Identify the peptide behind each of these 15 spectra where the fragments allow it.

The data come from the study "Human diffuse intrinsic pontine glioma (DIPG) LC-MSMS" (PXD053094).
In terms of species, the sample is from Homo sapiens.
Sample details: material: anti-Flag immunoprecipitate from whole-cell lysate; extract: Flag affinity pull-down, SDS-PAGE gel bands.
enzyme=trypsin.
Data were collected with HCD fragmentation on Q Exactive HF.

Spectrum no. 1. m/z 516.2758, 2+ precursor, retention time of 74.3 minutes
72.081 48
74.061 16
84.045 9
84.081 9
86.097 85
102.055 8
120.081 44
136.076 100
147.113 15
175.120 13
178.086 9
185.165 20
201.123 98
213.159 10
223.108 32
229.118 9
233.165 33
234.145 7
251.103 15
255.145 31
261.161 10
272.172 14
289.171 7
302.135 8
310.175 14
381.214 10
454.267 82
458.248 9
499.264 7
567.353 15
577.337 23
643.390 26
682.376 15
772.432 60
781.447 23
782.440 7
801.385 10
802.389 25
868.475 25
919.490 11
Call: YSVDIPLD(-h2o)K, probability 85%; else none of these, probability 15%
Modifications: dehydration on D8 | Theoretical neutral mass: 1030.5335 Da | Bond coverage: 6 of 8 | Protein's organism: Homo sapiens
Labelled peaks: 136.076 (immonium Y); 201.123 (internal DI-CO); 86.097 (immonium L/I); 454.267 (y4+); 72.081 (immonium V); 223.108 (a2+); 868.475 (y8+); 781.447 (y7+); 682.376 (y6+); 251.103 (b2+); 567.353 (y5+); 147.113 (y1+); 229.118 (internal DI); 84.081 (immonium K-NH3); 302.135 (internal SVD)

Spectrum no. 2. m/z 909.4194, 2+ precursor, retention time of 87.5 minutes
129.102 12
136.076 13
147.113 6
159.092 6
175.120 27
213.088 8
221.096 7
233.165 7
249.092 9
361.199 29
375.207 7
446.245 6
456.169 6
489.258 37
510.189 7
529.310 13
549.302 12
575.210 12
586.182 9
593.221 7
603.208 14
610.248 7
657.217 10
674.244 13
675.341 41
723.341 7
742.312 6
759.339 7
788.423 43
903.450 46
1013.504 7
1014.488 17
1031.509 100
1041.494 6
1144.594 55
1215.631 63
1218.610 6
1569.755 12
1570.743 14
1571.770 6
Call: M(ox)TD(-h2o)QEAIQDLWQWR, probability 65%; else M(ox)TDQE(-h2o)AIQDLWQWR, probability 25%
The peaks do not settle the modification site.
Protein's organism: Homo sapiens
Labelled peaks, assuming the first: 1031.509 (y7+); 1215.631 (y9+); 1144.594 (y8+); 903.450 (y6+); 788.423 (y5+); 675.341 (y4+); 489.258 (y3+); 361.199 (y2+); 175.120 (y1+); 1014.488 (y7-NH3+); 603.208 (b5+); 674.244 (b6+); 1569.755 (y12+); 657.217 (b6-NH3+); 586.182 (b5-NH3+); 249.092 (b2+); 1013.504 (y7-H2O+); 221.096 (a2+); 610.248 (b6-CH4SO+); 159.092 (immonium W)

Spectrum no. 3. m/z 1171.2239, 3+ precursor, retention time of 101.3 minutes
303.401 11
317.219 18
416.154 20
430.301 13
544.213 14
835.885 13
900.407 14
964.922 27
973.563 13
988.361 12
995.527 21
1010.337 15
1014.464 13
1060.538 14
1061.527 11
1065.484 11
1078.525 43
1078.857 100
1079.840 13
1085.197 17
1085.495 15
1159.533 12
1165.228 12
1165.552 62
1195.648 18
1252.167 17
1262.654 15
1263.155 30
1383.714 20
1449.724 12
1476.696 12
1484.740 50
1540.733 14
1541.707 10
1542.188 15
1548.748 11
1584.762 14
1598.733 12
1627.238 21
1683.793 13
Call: no reliable match

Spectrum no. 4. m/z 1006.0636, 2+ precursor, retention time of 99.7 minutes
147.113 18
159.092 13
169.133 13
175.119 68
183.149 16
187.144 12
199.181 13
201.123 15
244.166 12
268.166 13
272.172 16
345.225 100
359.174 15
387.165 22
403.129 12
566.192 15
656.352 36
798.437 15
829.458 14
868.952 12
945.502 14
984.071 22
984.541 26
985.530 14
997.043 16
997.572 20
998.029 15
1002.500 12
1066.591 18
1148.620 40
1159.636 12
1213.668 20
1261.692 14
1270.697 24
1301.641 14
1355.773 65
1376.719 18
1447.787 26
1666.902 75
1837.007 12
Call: (pyro)-EAGFLRPVTIFGPIADVAR, probability 30%; else none of these, probability 70%
Labelled peaks: 345.225 (y3+); 1666.902 (b16+); 175.119 (y1+); 1355.773 (y13+); 656.352 (b6+); 1270.697 (b12+); 387.165 (b4+); 1213.668 (b11+); 1066.591 (b10+); 997.043 (prec-H2O++); 798.437 (y8+); 201.123 (internal VT); 359.174 (a4+); 945.502 (y9+); 268.166 (internal GPI); 1159.636 (y11+); 1837.007 (b18+)

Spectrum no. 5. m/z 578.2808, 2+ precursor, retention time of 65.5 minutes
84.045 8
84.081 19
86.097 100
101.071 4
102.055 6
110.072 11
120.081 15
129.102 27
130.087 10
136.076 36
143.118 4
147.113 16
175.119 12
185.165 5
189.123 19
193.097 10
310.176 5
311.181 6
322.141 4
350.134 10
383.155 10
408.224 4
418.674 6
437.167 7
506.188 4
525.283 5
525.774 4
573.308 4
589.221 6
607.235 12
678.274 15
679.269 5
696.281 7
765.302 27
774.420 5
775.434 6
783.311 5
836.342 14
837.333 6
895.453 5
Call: (cam)-YESSTASALVA, probability 75%; else none of these, probability 25%
Labelled peaks: 86.097 (immonium L/I); 136.076 (immonium Y); 765.302 (b7-H2O+); 189.123 (y2+); 678.274 (b6-H2O+); 836.342 (b8-H2O+); 607.235 (b5-H2O+); 350.134 (b2+); 193.097 (a1+); 84.045 (immonium E-H2O); 437.167 (b3+); 696.281 (b6+); 102.055 (immonium E); 783.311 (b7+); 322.141 (a2+); 506.188 (b4-H2O+)

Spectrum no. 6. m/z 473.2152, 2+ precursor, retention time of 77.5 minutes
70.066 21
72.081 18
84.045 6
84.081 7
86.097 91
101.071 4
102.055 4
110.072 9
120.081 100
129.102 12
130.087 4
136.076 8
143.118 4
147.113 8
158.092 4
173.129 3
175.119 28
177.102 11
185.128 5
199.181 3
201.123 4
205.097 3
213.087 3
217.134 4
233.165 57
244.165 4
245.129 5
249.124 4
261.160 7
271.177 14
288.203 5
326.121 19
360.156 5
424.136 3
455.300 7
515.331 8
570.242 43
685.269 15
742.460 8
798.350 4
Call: FIDPFC(triox)R, probability 90%
Modifications: trioxidation on C6 | Theoretical neutral mass: 944.4062 Da | Bond coverage: 5 of 6 | Protein's organism: Homo sapiens
Labelled peaks: 120.081 (immonium F); 86.097 (immonium L/I); 233.165 (a2+); 570.242 (y4+); 175.119 (y1+); 70.066 (immonium P); 326.121 (y2+); 685.269 (y5+); 261.160 (b2+); 245.129 (internal PF); 360.156 (internal DPF); 158.092 (y1-NH3+); 798.350 (y6+); 217.134 (internal PF-CO); 213.087 (internal DP)

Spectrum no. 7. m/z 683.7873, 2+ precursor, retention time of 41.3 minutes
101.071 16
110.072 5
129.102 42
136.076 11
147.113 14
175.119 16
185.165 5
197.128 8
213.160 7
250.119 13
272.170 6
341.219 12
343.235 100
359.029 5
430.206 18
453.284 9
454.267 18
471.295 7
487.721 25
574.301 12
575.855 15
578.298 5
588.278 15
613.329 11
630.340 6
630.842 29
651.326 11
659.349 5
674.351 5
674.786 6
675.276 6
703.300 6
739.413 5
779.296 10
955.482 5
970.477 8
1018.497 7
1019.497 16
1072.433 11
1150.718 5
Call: (cam)-GYDDRDYYSR, probability 70%; else none of these, probability 30%
Labelled peaks: 487.721 (y7++); 430.206 (y6++); 175.119 (y1+); 588.278 (y4+); 250.119 (a2+); 136.076 (immonium Y); 1072.433 (y8-NH3+); 779.296 (b6+); 675.276 (prec-NH3++); 703.300 (y5+); 674.786 (prec-H2O++)

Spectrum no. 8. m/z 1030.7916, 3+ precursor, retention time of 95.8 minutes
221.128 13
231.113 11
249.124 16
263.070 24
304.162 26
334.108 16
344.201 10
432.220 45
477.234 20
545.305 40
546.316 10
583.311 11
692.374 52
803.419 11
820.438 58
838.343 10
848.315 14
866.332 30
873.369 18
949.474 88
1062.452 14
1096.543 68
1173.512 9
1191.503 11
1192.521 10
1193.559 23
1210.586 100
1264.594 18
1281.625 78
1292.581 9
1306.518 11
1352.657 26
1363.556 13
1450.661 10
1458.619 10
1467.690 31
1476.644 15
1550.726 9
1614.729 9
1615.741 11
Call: FTLDC(triox)THPVEDGIM(ox)DAANFEQFLQER, probability 85%; else none of these, probability 15%
Modifications: trioxidation on C5 and oxidation on M14 | Theoretical neutral mass: 3089.3383 Da | Bond coverage: 20 of 25 | Protein's organism: Homo sapiens
Labelled peaks: 1210.586 (y9+); 949.474 (y7+); 1281.625 (y10+); 1096.543 (y8+); 820.438 (y6+); 692.374 (y5+); 432.220 (y3+); 545.305 (y4+); 1467.690 (y12+); 866.332 (b7+); 1352.657 (y11+); 304.162 (y2+); 263.070 (internal M(ox)D); 1193.559 (y9-NH3+); 477.234 (b4+); 1264.594 (y10-NH3+); 249.124 (b2+); 334.108 (internal M(ox)DA); 1476.644 (b13+); 1062.452 (b9+); 848.315 (b7-H2O+); 1363.556 (b12+); 221.128 (a2+); 1191.503 (b10+); 1615.741 (y13+ iso1); 1306.518 (b11+); 231.113 (b2-H2O+); 1450.661 (y12-NH3+); 1458.619 (b25++); 838.343 (a7+); 344.201 (b3-H2O+); 1550.726 (y13-CH4SO+); 1614.729 (y13+)

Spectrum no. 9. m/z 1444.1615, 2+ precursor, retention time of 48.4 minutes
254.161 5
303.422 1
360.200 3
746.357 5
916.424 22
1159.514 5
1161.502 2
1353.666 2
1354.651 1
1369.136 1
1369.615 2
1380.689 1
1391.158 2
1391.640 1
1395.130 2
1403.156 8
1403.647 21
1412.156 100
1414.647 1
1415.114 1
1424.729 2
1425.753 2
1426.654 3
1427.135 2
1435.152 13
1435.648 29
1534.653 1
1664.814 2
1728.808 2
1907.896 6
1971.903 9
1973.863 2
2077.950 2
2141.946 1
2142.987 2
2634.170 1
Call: RPQYSNPPVQGEVM(ox)EGADNQGAGEQGR, probability 60%; else none of these, probability 40%
Labelled peaks: 1412.156 (prec-CH4SO++); 1435.648 (prec-NH3++); 916.424 (y9+); 1435.152 (prec-H2O++); 1971.903 (b18+); 1907.896 (b18-CH4SO+); 254.161 (b2+); 746.357 (b6+); 1159.514 (y12+); 360.200 (y3+); 1728.808 (b15+); 2077.950 (y21-CH4SO+); 1353.666 (b12+); 1664.814 (b15-CH4SO+); 2634.170 (y25+); 2141.946 (y21+); 1534.653 (y15+)

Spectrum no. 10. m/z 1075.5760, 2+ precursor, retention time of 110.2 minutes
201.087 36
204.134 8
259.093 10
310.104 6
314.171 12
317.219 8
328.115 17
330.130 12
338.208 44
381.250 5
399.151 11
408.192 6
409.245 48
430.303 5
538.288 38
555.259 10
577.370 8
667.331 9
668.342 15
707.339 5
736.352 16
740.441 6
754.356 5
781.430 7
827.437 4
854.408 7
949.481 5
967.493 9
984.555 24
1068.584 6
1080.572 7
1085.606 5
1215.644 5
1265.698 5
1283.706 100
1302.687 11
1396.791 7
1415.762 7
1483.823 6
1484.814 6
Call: Q(-nh3)LLAEESLPTTPFYFILGK, probability 70%; else none of these, probability 30%
Labelled peaks: 1283.706 (y11+); 409.245 (b4+); 338.208 (b3+); 538.288 (b5+); 201.087 (internal AE); 984.555 (y8+); 736.352 (b7-H2O+); 668.342 (internal PFYFI); 330.130 (internal AEE); 314.171 (internal LAE); 259.093 (internal EE); 555.259 (internal PFYF); 667.331 (b6+); 204.134 (y2+); 317.219 (y3+); 577.370 (y5+); 781.430 (internal PFYFIL); 1396.791 (y12+); 1068.584 (y9-NH3+); 1484.814 (y13+ iso1); 1483.823 (y13+); 408.192 (internal PFY); 740.441 (y6+); 1085.606 (y9+); 430.303 (y4+); 754.356 (b7+); 707.339 (internal PTTPFY); 1265.698 (y11-H2O+); 381.250 (a4+)

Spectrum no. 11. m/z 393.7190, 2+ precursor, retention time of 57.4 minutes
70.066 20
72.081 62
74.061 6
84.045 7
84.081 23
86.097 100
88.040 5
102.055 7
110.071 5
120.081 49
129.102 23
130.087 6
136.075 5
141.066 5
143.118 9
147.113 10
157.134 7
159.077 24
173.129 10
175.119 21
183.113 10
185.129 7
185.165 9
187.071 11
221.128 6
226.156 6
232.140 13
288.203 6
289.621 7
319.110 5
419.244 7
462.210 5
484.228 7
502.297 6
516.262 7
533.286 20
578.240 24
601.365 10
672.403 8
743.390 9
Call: AS(-h2o)INMLR, probability 50%; else none of these, probability 50%
Labelled peaks: 86.097 (immonium L/I); 175.119 (y1+); 533.286 (y4+); 516.262 (y4-NH3+); 419.244 (y3+); 288.203 (y2+); 226.156 (a3+); 141.066 (b2+)

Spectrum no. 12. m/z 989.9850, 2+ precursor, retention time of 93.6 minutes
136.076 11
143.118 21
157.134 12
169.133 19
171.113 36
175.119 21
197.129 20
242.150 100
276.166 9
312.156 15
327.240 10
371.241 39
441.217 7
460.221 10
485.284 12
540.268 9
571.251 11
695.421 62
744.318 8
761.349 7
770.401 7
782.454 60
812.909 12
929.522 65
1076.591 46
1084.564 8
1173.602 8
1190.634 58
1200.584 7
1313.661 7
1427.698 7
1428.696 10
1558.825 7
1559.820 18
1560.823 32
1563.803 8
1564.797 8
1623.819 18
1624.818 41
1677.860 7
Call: ATEND(-h2o)IYNFFSPLNPVR, probability 75%; else AT(-h2o)ENDIYNFFSPLNPVR, probability 5%; else none of these, probability 20%
The peaks do not settle the modification site.
Labelled peaks, assuming the first: 929.522 (y8+); 695.421 (y6+); 782.454 (y7+); 1190.634 (y10+); 1076.591 (y9+); 371.241 (y3+); 175.119 (y1+); 197.129 (internal PV); 169.133 (internal PV-CO); 485.284 (y4+); 136.076 (immonium Y); 1564.797 (y13+ iso1); 1563.803 (y13+); 1173.602 (y10-NH3+)

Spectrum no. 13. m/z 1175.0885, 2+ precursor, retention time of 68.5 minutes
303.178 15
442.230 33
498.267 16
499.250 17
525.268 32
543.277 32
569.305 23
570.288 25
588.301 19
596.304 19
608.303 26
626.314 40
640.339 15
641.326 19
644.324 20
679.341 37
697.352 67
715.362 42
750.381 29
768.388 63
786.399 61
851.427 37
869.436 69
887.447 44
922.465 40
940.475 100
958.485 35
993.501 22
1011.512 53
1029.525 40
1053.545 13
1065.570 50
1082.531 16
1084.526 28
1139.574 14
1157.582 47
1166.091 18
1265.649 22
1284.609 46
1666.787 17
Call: not identified

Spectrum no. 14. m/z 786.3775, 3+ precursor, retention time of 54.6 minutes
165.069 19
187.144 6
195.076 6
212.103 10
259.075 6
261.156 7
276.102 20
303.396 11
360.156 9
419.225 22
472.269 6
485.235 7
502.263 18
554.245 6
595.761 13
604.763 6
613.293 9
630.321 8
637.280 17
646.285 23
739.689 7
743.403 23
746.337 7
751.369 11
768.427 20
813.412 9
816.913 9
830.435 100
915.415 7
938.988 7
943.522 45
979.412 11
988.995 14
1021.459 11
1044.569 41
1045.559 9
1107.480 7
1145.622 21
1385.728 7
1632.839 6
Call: M(ox)QTDKPFDQTTISLQMGTNKG, probability 80%; else none of these, probability 20%
Labelled peaks: 646.285 (b11-H2O++); 419.225 (y4+); 276.102 (b2+); 595.761 (b10-H2O++); 979.412 (b8+); 212.103 (b2-CH4SO+); 360.156 (internal PFD); 1107.480 (b9+); 746.337 (b13-H2O++); 554.245 (b9++); 604.763 (b10++); 259.075 (b2-NH3+)

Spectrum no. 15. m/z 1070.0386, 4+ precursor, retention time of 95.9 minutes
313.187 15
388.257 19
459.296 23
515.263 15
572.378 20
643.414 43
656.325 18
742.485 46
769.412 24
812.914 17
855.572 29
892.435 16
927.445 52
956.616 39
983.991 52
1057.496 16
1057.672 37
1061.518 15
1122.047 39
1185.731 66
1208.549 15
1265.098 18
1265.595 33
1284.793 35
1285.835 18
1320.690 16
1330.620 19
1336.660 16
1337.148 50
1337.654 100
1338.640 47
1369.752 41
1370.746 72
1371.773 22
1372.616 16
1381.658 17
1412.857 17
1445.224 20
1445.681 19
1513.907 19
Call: no peptide assigned